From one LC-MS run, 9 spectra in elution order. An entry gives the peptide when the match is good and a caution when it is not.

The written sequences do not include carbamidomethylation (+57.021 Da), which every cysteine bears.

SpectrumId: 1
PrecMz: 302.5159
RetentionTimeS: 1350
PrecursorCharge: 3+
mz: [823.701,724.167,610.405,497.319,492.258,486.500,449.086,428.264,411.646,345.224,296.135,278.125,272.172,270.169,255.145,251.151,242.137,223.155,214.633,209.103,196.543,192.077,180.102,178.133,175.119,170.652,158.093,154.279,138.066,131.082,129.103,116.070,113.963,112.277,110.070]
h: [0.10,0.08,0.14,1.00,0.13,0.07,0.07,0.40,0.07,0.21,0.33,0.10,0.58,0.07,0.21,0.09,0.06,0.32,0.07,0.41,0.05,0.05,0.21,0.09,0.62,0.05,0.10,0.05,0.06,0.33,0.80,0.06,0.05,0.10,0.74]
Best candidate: SAHIPKPR (prob. 0.85)
Modifications: none; Neutral mass: 904.526 Da
Peak labels: 110.070: imm H | 131.082: a2 | 158.093: y1-NH3 | 175.119: y1 | 209.103: internal AH | 223.155: internal HI-CO | 251.151: internal HI | 255.145: y2-NH3 | 272.172: y2 | 278.125: b3-H2O | 296.135: b3 | 497.319: y4 | 610.405: y5

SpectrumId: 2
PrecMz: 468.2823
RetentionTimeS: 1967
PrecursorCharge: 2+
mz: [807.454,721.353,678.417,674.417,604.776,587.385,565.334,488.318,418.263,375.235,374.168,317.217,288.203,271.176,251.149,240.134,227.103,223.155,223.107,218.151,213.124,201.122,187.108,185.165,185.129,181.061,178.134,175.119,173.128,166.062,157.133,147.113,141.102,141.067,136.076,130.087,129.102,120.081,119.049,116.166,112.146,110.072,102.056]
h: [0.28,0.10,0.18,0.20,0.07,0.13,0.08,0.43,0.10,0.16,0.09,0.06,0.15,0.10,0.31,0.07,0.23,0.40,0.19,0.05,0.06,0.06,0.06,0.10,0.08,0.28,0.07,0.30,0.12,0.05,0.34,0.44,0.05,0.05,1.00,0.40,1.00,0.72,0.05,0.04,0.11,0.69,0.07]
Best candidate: KELFTGLK (prob. 0.98)
Modifications: none; Neutral mass: 934.550 Da
Peak labels: 102.056: imm E | 120.081: imm F | 129.102: y1-H2O | 130.087: y1-NH3 | 147.113: y1 | 201.122: y4-NH3++ | 240.134: b2-H2O | 317.217: y3 | 418.263: y4 | 565.334: y5 | 678.417: y6 | 807.454: y7

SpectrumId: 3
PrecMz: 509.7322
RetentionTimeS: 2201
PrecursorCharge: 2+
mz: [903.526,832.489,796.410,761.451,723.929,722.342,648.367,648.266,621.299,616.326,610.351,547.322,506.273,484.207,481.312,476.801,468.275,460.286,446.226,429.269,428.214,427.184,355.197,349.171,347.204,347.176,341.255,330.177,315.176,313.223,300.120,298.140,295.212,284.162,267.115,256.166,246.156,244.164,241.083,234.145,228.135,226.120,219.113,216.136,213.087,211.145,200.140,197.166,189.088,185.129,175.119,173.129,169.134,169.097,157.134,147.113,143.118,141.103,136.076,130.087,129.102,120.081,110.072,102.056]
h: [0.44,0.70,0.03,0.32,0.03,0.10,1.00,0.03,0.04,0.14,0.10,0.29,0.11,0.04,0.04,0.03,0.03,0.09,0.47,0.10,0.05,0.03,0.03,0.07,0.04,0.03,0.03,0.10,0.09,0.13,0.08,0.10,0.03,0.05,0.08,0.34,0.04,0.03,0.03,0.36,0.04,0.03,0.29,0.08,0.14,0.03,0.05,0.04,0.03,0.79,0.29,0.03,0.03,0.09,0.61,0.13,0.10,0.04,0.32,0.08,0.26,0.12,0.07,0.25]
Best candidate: unknown
Neutral mass: 1017.450 Da
A peptide near this m/z would explain some peaks: IAAITSITAR (2+, m/z 508.81): 175.119: y1 | 185.129: b2 | 246.156: y2 | 256.166: b3 | 347.204: y3 | 460.286: y4 | 547.322: y5 | 648.367: y6 | 761.451: y7 | 832.489: y8 | 903.526: y9

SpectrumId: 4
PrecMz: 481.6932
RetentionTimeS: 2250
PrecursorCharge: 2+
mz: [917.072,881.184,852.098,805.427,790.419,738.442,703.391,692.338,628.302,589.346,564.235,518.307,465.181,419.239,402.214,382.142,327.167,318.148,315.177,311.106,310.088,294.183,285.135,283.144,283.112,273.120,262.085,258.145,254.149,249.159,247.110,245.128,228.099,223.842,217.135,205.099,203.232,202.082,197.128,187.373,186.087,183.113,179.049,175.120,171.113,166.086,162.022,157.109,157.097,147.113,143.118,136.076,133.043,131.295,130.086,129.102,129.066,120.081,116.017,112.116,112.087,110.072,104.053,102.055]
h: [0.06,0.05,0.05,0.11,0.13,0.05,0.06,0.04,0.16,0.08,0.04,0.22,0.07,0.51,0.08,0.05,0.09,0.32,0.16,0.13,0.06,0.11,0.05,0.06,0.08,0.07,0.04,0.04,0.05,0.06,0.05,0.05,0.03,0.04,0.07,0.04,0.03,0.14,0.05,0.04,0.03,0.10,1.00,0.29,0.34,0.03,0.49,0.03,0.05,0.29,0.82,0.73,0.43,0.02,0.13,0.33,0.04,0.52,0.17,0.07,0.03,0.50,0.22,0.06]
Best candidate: AVM[+15.9949]YATMC (prob. 0.30)
Neutral mass: 961.372 Da
Peak labels: 104.053: imm M | 133.043: imm C(cam) | 136.076: imm Y | 143.118: a2 | 171.113: b2 | 179.049: y1 | 254.149: b3-CH4SO | 310.088: y2 | 318.148: b3 | 382.142: internal M[+15.9949]YA
Probable second peptide in the scan: GLSNAVPFR (2+, m/z 480.77): 175.120: y1 | 258.145: b3 | 419.239: y3 | 518.307: y4 | 589.346: y5 | 703.391: y6 | 790.419: y7

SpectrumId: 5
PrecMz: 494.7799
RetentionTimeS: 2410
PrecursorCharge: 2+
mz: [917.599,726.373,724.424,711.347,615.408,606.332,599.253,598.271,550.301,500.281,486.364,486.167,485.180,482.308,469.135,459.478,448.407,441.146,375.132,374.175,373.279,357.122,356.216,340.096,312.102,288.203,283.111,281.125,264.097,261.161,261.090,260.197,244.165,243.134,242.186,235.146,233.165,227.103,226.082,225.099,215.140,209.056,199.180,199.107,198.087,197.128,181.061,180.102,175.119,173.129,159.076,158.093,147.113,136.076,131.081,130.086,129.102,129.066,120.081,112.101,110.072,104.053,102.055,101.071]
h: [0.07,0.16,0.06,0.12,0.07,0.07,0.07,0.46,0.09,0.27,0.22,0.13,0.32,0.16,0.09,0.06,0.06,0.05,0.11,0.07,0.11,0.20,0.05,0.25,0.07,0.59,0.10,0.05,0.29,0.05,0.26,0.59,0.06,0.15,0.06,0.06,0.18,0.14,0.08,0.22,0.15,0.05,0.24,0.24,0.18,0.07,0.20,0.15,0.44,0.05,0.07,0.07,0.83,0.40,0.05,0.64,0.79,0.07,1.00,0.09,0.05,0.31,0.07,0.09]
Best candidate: QNMELILK (prob. 0.95)
Modifications: none; Neutral mass: 987.545 Da
Peak labels: 101.071: a1 | 102.055: imm E | 104.053: imm M | 129.102: y1-H2O | 130.086: y1-NH3 | 147.113: y1 | 225.099: b2-H2O | 226.082: b2-NH3 | 242.186: y2-H2O | 260.197: y2 | 356.216: internal ELI | 357.122: b3-NH3 | 373.279: y3 | 374.175: internal MEL | 375.132: internal NME | 485.180: b4-H2O | 486.167: b4-NH3 | 486.364: y4 | 598.271: b5-H2O | 599.253: b5-NH3 | 615.408: y5 | 711.347: b6-H2O

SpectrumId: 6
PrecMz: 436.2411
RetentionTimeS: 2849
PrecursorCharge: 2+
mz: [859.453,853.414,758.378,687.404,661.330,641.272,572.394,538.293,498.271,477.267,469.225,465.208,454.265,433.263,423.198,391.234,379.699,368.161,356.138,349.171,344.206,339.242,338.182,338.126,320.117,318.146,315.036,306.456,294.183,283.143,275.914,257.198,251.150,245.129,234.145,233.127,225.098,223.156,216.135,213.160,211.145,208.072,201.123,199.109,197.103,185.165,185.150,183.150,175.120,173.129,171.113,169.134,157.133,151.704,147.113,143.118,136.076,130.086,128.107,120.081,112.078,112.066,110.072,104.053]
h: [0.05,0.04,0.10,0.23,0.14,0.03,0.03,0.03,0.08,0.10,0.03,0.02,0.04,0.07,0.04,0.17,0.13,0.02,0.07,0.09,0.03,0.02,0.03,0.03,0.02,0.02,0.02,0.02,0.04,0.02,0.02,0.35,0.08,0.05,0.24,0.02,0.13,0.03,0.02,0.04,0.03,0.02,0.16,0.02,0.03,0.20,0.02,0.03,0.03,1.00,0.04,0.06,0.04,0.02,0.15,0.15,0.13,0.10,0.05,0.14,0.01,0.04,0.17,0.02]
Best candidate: AVYFPFK (prob. 0.80)
Neutral mass: 870.468 Da
Peak labels: 120.081: imm F | 130.086: y1-NH3 | 136.076: imm Y | 143.118: a2 | 147.113: y1 | 171.113: b2 | 294.183: y2 | 391.234: y3
Probable second peptide in the scan: SLVLMSHLGDPLKDSK (4+, m/z 435.74): 201.123: b2 | 234.145: y2 | 349.171: y3 | 477.267: y4 | 687.404: y6 | 859.453: y8

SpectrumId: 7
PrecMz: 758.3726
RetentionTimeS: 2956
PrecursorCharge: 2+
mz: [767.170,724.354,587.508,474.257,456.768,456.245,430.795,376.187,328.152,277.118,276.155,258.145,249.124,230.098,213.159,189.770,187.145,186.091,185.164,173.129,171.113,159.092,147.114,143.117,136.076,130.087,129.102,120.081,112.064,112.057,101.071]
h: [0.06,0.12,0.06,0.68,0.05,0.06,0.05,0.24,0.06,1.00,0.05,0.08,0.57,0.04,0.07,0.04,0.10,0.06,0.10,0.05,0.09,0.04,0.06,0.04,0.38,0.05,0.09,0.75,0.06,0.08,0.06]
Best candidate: FEVLMTASYPTEK (prob. 0.80)
Neutral mass: 1514.731 Da
Peak labels: 120.081: imm F | 129.102: y1-H2O | 130.087: y1-NH3 | 136.076: imm Y | 147.114: y1 | 185.164: internal VL-CO | 213.159: internal VL | 249.124: a2 | 258.145: y2-H2O | 276.155: y2 | 277.118: b2 | 328.152: internal PTE | 376.187: b3 | 456.245: y4-H2O | 474.257: y4 | 724.354: y6

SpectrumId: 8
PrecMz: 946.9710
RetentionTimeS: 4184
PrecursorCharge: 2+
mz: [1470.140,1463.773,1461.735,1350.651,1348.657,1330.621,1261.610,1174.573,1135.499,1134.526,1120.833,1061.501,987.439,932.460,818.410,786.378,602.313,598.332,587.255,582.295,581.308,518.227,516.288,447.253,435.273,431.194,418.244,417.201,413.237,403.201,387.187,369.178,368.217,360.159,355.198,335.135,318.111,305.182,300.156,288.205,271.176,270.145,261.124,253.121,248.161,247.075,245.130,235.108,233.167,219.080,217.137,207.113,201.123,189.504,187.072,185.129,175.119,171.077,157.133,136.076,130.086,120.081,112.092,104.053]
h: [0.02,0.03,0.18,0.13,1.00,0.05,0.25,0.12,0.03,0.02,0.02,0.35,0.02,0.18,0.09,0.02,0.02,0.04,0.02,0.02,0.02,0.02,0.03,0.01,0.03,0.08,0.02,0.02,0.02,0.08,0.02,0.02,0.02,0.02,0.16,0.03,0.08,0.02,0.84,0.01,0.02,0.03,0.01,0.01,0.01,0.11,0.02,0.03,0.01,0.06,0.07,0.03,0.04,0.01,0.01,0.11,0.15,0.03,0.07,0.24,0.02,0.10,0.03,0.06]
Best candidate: no reliable match
Neutral mass: 1891.927 Da
A peptide near this m/z would explain some peaks: LADMISSIENGYYFIR (2+, m/z 946.47): 175.119: y1 | 185.129: b2 | 288.205: y2 | 300.156: b3 | 431.194: b4 | 435.273: y3 | 598.332: y4 | 932.460: y7 | 1061.501: y8 | 1348.657: y11 | 1461.735: y12

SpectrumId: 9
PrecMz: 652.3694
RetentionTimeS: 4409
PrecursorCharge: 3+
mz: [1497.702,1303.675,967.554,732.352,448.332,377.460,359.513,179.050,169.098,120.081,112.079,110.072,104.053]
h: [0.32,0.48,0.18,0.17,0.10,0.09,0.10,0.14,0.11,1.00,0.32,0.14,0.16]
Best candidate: unknown
Neutral mass: 1954.086 Da

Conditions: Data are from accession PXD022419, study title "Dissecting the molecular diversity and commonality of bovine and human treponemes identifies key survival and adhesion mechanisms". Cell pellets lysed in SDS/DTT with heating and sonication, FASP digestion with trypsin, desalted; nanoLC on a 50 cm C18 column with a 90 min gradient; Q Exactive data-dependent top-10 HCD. Recorded for this sample: organism: Treponema pedis; material: cell pellet. Digestion was done with trypsin. Instrument | Q Exactive.